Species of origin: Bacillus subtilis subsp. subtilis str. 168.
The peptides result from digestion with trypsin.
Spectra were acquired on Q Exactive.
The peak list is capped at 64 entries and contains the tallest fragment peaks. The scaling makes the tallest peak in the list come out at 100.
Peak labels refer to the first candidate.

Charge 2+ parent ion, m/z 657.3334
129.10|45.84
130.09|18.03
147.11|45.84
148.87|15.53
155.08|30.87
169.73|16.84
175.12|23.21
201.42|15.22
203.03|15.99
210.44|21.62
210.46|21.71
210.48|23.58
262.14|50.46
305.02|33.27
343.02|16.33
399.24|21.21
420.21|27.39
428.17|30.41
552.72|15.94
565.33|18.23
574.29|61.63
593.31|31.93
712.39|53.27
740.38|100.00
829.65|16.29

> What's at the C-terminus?
K, lysine.

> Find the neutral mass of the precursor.
The calculation (m/z − 1.00728) × 2 returns 1312.652 Da.

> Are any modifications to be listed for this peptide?
No.

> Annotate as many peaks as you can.
740.38 is b6, 574.29 is y6, 712.39 is a6, 262.14 is y2, 129.10 is y1-H2O, 147.11 is y1, 593.31 is b5, 155.08 is int PG, 428.17 is int PGASD, 420.21 is y4, 399.24 is b3, 130.09 is y1-NH3

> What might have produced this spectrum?
* RIEGHFPGASDK, 99%